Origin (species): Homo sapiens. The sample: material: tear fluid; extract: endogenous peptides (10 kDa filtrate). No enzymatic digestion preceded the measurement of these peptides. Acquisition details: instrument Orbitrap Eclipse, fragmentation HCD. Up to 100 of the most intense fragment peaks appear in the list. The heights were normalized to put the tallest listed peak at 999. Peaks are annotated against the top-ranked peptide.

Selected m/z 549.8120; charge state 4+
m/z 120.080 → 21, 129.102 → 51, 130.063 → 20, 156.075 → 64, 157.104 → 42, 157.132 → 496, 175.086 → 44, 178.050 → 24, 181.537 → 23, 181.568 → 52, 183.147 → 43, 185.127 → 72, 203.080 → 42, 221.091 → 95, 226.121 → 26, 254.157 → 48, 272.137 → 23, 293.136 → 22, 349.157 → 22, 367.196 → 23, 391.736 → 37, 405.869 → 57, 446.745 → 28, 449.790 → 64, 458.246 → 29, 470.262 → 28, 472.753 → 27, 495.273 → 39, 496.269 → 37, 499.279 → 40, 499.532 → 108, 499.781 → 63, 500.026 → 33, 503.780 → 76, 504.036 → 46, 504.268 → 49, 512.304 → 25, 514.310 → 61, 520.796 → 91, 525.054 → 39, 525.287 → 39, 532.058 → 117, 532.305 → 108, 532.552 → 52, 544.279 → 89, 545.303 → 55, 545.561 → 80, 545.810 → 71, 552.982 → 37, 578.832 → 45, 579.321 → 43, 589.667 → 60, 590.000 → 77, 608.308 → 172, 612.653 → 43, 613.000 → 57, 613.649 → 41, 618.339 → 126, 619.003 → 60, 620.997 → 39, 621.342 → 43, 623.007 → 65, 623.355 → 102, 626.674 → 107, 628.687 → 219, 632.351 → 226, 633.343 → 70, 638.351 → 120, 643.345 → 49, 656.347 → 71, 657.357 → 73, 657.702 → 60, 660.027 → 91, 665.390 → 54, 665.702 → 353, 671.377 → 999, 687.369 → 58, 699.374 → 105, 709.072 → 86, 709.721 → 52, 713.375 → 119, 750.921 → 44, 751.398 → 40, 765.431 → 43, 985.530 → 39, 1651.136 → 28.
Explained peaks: 157.132 [a2], 185.127 [b2], 391.736 [y7-NH3²⁺], 449.790 [y8²⁺], 458.246 [y12³⁺], 503.780 [y17⁴⁺], 504.036 [y17⁴⁺ iso1], 514.310 [y9²⁺], 520.796 [b9²⁺], 532.058 [y18⁴⁺], 532.305 [y18⁴⁺ iso1], 532.552 [y18⁴⁺ iso2], 545.303 [p-H2O⁴⁺], 545.561 [p-NH3⁴⁺], 545.810 [p-NH3⁴⁺ iso1], 552.982 [y14³⁺], 578.832 [y10²⁺], 628.687 [y16³⁺], 643.345 [y11²⁺], 671.377 [y17³⁺], 699.374 [b12²⁺], 709.072 [y18³⁺], 750.921 [y13²⁺]
Call: AIQNLRKSEEEVAARRARV
How sure: high
Modifications: none | Formula: C91H162N34O29 | Precursor mass error: -2.6 ppm | Matched intensity: 44% | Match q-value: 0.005 | Source protein: Lactotransferrin (LTF, P02788) | Position in protein: 346-364